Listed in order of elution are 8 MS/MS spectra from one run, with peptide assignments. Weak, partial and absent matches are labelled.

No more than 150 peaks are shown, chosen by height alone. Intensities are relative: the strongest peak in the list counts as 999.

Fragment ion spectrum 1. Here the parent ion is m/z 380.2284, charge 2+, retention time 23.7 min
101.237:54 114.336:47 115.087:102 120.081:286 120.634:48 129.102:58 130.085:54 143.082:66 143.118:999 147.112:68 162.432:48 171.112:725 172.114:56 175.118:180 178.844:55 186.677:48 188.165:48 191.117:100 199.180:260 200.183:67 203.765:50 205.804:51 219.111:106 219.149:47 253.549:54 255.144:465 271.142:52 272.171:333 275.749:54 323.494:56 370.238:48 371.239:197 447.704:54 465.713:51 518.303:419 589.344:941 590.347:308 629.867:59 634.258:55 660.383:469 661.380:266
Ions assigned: y1 +R (175.118); y2 +P (272.171); y3 +V (371.239); y4 +F (518.303); y5 +A (589.344); y6 +A (660.383); b2 +VA (171.112); y2-17 (255.144); a2 (143.118); internal AA-28 (115.087); internal AA (143.082); internal AF-28 (191.117); internal AF (219.111); imm F (120.081); b2 iso1 (172.114); y5 iso1 (590.347); y6 iso1 (661.380)
Potential peptides:
  VAAFVPR | very likely

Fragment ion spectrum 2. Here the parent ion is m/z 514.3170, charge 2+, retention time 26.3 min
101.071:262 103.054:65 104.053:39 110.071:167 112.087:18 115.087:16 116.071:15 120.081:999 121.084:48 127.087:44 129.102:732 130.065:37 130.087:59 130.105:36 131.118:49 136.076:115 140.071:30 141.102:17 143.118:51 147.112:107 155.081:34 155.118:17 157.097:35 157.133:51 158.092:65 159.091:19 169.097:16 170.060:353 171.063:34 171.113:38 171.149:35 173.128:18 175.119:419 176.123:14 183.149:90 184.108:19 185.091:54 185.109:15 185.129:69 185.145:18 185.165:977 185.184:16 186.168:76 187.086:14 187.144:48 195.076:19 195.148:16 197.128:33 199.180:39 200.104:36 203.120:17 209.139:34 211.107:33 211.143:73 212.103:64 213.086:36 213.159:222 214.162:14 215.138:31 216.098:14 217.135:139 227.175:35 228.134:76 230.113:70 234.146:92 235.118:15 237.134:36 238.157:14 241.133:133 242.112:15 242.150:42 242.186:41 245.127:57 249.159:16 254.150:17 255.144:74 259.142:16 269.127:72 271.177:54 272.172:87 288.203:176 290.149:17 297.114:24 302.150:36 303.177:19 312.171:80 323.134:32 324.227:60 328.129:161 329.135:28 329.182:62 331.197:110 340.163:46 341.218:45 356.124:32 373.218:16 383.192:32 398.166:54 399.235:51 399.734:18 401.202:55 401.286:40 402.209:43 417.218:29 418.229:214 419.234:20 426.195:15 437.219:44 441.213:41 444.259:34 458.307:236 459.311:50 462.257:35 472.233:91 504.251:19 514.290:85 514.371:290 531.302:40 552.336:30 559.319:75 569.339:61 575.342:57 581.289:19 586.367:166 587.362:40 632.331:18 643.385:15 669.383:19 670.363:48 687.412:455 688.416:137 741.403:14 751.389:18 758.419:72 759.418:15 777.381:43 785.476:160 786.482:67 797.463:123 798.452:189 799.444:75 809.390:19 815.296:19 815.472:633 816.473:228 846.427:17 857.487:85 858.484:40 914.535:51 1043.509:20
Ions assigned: y1 +R (175.119); y2 +L (288.203); y3 +L (401.286); y4 +G (458.307); y5 +Q (586.367); y6 +T (687.412); y7 +Q (815.472); y8 +V (914.535); b2 +LV (213.159); b3 +Q (341.218); y1-17 (158.092); y2-17 (271.177); y5-17 (569.339); y7-18 (797.463); y7-17 (798.452); y7-18^2 (399.235); b2-18 (195.148); a2 (185.165); internal VQT (329.182); imm Q (101.071); imm R-17 (112.087); y1 iso1 (176.123); a2 iso1 (186.168); b2 iso1 (214.162); y7-18^2 iso1 (399.734); y4 iso1 (459.311); y6 iso1 (688.416); y7 iso1 (816.473)
Potential peptides:
  LVQTQGLLR | near certain

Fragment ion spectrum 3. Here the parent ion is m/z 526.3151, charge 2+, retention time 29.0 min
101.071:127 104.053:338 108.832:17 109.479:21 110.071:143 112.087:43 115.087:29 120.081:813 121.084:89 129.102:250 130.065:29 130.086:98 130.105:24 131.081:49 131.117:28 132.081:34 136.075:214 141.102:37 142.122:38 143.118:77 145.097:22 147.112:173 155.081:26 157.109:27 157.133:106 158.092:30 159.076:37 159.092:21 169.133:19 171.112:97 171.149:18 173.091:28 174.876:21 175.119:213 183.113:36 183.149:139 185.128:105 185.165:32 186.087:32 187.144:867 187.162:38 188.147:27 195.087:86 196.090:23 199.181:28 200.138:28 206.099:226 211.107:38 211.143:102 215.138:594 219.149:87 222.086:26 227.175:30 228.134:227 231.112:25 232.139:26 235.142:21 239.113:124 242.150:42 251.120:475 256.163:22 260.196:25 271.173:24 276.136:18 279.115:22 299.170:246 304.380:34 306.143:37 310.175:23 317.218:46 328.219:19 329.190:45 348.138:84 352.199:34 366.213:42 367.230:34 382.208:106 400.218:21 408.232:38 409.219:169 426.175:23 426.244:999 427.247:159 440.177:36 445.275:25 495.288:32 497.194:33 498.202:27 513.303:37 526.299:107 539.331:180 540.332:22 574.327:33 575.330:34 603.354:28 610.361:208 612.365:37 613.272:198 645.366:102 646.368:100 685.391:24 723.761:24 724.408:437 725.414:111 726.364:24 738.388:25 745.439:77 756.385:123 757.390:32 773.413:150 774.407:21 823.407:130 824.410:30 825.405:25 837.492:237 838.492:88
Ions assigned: y1 +R (175.119); y2 +G (232.139); y3 +P (329.190); y4 +P (426.244); y5 +I (539.331); y6 +A (610.361); y7 +N (724.408); y8 +I (837.492); b2 +TI (215.138); b3 +I (328.219); b5 +NA (513.303); y1-18 (157.109); y1-17 (158.092); y4-18 (408.232); y4-17 (409.219); b5-18 (495.288); a2 (187.144); internal INA (299.170); imm R-17 (112.087); a2 iso1 (188.147); y4 iso1 (427.247); y5 iso1 (540.332); y7 iso1 (725.414); y8 iso1 (838.492)
Potential peptides:
  TIINAIPPGR | near certain

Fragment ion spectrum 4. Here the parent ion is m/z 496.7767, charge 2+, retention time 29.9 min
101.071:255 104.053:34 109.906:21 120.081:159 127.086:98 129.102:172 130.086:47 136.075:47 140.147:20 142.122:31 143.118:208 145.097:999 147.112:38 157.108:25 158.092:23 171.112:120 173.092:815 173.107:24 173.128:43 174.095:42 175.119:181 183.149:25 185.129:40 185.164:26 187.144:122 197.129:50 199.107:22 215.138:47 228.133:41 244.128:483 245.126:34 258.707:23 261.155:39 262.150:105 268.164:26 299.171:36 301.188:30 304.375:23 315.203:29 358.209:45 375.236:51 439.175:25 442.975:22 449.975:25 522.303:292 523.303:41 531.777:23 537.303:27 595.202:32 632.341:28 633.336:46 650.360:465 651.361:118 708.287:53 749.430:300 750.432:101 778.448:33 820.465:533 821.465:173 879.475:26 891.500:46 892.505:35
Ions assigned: y1 +R (175.119); y2 +S (262.150); y3 +L (375.236); y4 +F (522.303); y5 +Q (650.360); y6 +V (749.430); y7 +A (820.465); y8 +A (891.500); b2 +TA (173.092); b3 +A (244.128); y1-18 (157.108); y1-17 (158.092); y2-17 (245.126); y3-17 (358.209); y5-17 (633.336); a2 (145.097); internal AV-28 (143.118); internal AV (171.112); internal VQ (228.133); internal AVQ (299.171); imm Q (101.071); imm F (120.081); b2 iso1 (174.095); y4 iso1 (523.303); y5 iso1 (651.361); y6 iso1 (750.432); y7 iso1 (821.465); y8 iso1 (892.505)
Potential peptides:
  TAAVQFLSR | very likely

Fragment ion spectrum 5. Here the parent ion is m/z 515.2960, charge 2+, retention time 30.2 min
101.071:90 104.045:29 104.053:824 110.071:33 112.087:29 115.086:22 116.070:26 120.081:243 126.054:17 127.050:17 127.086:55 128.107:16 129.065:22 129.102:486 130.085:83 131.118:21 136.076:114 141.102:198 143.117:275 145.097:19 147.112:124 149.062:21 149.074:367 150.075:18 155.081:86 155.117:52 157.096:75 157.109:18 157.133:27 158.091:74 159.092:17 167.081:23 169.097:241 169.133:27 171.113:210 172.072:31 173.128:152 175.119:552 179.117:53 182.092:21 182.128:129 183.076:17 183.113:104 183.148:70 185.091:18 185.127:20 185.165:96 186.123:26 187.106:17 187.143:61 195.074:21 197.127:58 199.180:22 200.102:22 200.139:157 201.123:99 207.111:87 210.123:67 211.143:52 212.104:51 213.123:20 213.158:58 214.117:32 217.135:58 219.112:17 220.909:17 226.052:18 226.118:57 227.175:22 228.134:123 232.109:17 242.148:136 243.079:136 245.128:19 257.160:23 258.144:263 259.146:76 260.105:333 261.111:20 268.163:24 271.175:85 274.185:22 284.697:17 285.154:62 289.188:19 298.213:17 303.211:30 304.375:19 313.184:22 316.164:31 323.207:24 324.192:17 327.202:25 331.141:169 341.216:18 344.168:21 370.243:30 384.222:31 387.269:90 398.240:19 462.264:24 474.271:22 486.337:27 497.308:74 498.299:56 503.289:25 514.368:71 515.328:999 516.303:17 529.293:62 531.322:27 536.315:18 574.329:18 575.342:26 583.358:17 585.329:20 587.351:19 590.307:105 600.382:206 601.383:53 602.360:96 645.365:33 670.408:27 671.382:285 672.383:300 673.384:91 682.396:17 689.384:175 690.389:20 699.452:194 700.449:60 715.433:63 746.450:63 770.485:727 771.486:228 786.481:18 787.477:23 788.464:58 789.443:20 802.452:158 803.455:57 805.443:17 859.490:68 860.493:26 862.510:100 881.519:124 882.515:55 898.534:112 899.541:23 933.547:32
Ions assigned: y1 +R (175.119); y2 +V (274.185); y3 +L (387.269); y4 +V (486.337); y5 +N (600.382); y6 +V (699.452); y7 +A (770.485); y8 +Q (898.534); b2 +MQ (260.105); b3 +A (331.141); y1-18 (157.109); y1-17 (158.091); y2-17 (257.160); y3-17 (370.243); y5-17 (583.358); y8-17 (881.519); b2-17 (243.079); a2 (232.109); internal AVN (285.154); internal VNV (313.184); internal NVL (327.202); internal AVNV (384.222); imm Q (101.071); imm M (104.053); imm R-17 (112.087); b2 iso1 (261.111); y5 iso1 (601.383); y6 iso1 (700.449); y7 iso1 (771.486); y8-17 iso1 (882.515); y8 iso1 (899.541)
Potential peptides:
  MQAVNVLVR | near certain

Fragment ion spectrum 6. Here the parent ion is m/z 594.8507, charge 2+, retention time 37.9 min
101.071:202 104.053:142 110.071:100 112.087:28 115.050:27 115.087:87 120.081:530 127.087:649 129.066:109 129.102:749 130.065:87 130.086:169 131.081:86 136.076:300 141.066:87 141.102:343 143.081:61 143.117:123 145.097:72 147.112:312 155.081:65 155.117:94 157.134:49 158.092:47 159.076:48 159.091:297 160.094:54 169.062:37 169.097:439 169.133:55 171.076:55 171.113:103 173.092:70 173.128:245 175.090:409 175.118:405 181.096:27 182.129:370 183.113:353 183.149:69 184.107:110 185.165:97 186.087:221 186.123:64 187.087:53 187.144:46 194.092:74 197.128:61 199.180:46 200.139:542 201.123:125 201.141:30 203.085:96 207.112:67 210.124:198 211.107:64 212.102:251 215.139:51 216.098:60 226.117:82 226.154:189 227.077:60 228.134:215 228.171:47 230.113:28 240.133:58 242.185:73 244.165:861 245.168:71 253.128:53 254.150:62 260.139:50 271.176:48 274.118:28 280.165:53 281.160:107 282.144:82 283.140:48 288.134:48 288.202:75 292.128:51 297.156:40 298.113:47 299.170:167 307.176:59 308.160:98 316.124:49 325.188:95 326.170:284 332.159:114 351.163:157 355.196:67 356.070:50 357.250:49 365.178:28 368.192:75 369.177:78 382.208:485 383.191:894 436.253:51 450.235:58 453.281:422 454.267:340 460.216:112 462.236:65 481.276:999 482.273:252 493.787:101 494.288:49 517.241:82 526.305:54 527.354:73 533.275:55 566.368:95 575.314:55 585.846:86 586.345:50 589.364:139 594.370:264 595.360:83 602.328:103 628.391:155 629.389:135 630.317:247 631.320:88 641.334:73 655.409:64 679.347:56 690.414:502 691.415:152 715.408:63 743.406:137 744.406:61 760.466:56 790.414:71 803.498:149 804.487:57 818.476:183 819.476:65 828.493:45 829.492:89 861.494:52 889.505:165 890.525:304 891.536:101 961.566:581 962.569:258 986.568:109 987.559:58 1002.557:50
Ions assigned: y1 +R (175.118); y2 +L (288.202); y5 +STL (589.364); y6 +T (690.414); y7 +I (803.498); y8 +S (890.525); y9 +A (961.566); b2 +QV (228.134); b3 +A (299.170); y1-17 (158.092); b2-18 (210.124); b2-17 (211.107); b3-18 (281.160); b3-17 (282.144); b4-18 (368.192); b4-17 (369.177); b5-18 (481.276); a1 (101.071); a2 (200.139); a3 (271.176); precursor-18^2 (585.846); imm R-17 (112.087); a2 iso1 (201.141); precursor-18^2 iso1 (586.345); y6 iso1 (691.415); y8 iso1 (891.536); y9 iso1 (962.569)
Potential peptides:
  QVASITSTLLR | near certain

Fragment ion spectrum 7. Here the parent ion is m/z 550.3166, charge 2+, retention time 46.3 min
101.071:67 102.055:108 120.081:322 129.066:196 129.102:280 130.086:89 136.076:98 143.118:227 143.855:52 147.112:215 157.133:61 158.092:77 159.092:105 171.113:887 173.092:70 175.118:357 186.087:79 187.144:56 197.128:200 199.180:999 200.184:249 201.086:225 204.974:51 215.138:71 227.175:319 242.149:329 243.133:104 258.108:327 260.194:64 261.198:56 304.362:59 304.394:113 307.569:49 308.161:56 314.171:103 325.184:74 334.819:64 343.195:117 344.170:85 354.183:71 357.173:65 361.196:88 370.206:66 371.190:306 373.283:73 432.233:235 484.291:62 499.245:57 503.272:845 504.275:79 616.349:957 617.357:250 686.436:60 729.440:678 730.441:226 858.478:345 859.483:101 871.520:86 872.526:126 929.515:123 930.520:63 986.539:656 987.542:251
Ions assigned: no assignments
Potential peptides: unknown

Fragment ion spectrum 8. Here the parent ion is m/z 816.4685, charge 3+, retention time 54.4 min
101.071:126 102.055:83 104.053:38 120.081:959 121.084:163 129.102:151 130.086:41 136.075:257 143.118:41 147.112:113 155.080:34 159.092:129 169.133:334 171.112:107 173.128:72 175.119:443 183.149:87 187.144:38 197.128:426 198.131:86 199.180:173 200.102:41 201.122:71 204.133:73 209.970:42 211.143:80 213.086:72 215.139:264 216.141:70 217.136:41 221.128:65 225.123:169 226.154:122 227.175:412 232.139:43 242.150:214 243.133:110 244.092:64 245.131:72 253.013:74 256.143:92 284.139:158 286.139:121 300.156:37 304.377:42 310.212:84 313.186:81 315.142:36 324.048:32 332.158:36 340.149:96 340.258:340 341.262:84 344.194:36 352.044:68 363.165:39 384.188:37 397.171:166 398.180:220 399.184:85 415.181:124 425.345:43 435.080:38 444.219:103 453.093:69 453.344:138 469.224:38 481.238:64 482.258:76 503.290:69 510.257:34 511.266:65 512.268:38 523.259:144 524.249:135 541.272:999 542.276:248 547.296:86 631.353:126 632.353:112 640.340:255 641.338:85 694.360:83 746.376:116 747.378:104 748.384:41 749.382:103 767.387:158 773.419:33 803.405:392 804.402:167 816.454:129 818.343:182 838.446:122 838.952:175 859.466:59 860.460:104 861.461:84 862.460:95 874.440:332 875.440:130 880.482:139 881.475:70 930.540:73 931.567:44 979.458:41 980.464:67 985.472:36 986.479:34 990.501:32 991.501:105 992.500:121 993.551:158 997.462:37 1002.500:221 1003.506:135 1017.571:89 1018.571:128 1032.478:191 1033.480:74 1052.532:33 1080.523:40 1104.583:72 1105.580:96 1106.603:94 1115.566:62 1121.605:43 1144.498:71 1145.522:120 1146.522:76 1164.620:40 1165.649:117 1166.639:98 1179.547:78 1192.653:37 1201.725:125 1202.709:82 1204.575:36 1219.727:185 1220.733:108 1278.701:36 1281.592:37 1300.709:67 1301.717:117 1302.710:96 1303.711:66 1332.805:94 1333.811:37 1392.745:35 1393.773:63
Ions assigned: y1 +R (175.119); y4 +PGD (444.219); y5 +P (541.272); y6 +V (640.340); y7 +Y (803.405); y8 +A (874.440); y9 +Q (1002.500); b2 +LL (227.175); b3 +L (340.258); b4 +L (453.344); b11 (1219.727); b12 +I (1332.805); y5-18 (523.259); y5-17 (524.249); y9-17 (985.472); b11-18 (1201.725); b11-17 (1202.709); a2 (199.180); a4 (425.345); internal LQA (313.186); internal QAY (363.165); imm Q (101.071); imm E (102.055); imm Y (136.075); b3 iso1 (341.262); y5 iso1 (542.276); y6 iso1 (641.338); y7 iso1 (804.402); y8 iso1 (875.440); y9-17 iso1 (986.479); y9 iso1 (1003.506); b11 iso1 (1220.733); b12 iso1 (1333.811)
Potential peptides:
  LLLLPKPEIDSILQAYVPPGDR | near certain

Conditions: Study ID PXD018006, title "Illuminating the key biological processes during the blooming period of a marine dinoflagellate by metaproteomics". The specimen is from Prorocentrum donghaiense. The sample: material: cells (field phytoplankton); setting: coastal sea, dinoflagellate bloom area; extract: tryptic peptides, high-pH reversed-phase fraction. Protease: trypsin. The mass spectrometer used was Q Exactive HF, with HCD as the fragmentation method.